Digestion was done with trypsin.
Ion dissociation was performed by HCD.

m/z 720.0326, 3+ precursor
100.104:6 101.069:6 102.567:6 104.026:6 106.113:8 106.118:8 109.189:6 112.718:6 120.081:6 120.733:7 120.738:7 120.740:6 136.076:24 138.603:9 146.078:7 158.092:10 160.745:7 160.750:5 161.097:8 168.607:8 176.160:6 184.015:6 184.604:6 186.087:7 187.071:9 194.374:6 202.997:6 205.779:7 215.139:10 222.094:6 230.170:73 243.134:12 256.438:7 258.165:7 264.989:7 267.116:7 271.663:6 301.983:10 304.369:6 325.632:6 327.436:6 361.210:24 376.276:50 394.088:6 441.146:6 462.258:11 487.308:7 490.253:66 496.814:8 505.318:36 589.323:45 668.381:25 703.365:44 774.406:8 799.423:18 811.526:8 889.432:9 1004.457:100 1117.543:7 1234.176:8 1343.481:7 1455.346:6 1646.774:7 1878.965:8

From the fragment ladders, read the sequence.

The precursor has m/z 720.0326 and charge 3+, which gives a neutral mass of 2157.076 Da.

y series read C-terminus first; origin at water plus a proton (19.018):
y1 376.276: +357.258 = K(+229.16)
y2 505.318: +129.042 = E
y3 668.381: +163.063 = Y
y4 799.423: +131.042 = M
From the end of the y ladder to the whole peptide (MH+): 1358.66 = a gap that this step does not resolve

b series, N-terminal end first, starting from the mass of a proton (1.007):
b1 361.210: +360.203 = M with the terminal +229.16
b2 490.253: +129.043 = E
b3 589.323: +99.070 = V
b4 703.365: +114.042 = N
b5 774.406: +71.041 = A
b6 889.432: +115.026 = D
b7 1004.457: +115.025 = D
b8 1117.543: +113.086 = L/I

The complement of y 799.423 lies 242.12 from b 1117.543: a gap that fits E + L/I (order open)

These steps get as far as [+229.1629]-MEVNADDL{242.12}MYEK[+229.1629], leaving the gaps open. I and L are not distinguished.

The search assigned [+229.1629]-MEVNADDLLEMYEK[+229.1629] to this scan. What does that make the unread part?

LE accounts for the 242.12 gap (calc. 242.127).
Peptide mass: 2157.074 Da (calculated).

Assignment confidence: 99%
Identified fragments: y1+ 376.276; y2+ 505.318; y3+ 668.381; y4+ 799.423; b1+ 361.210; b2+ 490.253; b3+ 589.323; b4+ 703.365; b5+ 774.406; b6+ 889.432; b7+ 1004.457; b8+ 1117.543; y2-H2O+ 487.308; a2+ 462.258; int(NA-CO) 158.092; int(NA) 186.087; int(AD) 187.071; int(LE-CO) 215.139; int(LE) 243.134; immonium Y 136.076; tag ion 230.170